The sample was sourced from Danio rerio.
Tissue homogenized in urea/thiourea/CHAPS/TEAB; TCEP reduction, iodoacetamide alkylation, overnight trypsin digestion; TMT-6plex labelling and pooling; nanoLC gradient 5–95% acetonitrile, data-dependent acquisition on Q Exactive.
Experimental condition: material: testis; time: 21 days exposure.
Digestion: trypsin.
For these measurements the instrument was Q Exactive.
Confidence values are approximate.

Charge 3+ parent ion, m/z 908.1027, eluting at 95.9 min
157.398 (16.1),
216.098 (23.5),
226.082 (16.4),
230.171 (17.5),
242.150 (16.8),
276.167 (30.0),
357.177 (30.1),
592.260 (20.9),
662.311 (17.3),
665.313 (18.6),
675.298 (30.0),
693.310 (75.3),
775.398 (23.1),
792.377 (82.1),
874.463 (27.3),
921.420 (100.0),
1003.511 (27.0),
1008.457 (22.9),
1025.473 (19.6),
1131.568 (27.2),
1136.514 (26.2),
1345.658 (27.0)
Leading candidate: (tmt)-DC(cam)STVESQLQDVQEVLQEETR
P(correct): 0.99
Other contenders: none
Modifications: a TMT 6/10/11-plex tag on the N-terminus and carbamidomethylation on C2; Molecular formula: C108[13C]4H185N30[15N]O45S; Mass error: -3.8 ppm; Bonds covered: 13 of 20; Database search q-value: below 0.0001; Taxon: Danio rerio; Order not fixed by the main ion series: D1-S3, L9-Q10, D11-V12, Q17-E19, T20-R21
Peak assignments:
y2	276.17
y5	662.31
y6	775.40
y7	874.46
y8	1003.51
y9	1131.57
y11	1345.66
b3	592.26
b4	693.31
b5	792.38
b6	921.42
b7	1008.46
b8	1136.51
b4-H2O	675.30
a4	665.31
internal SQ	216.10
internal QL	242.15
internal LQD	357.18
intact tag	230.17